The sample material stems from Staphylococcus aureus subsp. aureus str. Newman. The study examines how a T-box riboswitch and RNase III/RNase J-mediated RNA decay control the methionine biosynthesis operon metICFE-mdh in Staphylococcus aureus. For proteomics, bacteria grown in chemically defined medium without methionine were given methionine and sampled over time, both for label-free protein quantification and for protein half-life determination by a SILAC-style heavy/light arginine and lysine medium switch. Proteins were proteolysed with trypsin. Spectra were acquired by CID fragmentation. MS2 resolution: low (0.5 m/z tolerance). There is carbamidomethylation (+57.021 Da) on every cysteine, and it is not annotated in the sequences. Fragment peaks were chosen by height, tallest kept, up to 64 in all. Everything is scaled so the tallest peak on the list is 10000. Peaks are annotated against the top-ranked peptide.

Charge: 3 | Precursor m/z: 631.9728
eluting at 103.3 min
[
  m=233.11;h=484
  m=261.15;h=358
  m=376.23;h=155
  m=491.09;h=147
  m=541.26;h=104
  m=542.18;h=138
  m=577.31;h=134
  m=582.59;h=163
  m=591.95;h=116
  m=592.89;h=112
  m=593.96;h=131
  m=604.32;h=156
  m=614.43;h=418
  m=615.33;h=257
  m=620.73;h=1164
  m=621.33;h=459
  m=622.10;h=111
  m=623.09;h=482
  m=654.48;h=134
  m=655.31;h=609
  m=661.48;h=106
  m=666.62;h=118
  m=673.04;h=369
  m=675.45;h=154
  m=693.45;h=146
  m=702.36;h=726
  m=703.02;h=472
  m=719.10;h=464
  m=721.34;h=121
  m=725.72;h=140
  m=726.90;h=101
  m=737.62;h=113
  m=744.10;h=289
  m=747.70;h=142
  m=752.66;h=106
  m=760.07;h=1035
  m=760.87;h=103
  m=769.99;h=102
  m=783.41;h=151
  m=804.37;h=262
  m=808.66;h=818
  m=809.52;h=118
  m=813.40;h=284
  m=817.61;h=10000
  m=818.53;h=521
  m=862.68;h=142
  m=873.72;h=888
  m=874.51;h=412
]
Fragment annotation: y11(2+) = 620.73; y12(2+) +Y = 702.36; y13(2+) +D = 760.07; y14(2+) +D = 817.61; y15(2+) +L = 873.72; b2 +FL = 261.15; y14-H2O(2+) = 808.66; a2 = 233.11
Likeliest peptide: FLDDYGTFDHTALVNR(+10) (secure, 99%)
Mods: a heavy SILAC label on R16
Elemental formula: C79[13C]6H122N18[15N]4O27
Theoretical neutral mass: 1892.8932 Da
Mass error: +1.8 ppm
Intensity explained: 64%
Bond coverage: 5 of 15
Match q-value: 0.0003
Protein's organism: Staphylococcus aureus
Stretches of unproven order: G6-R16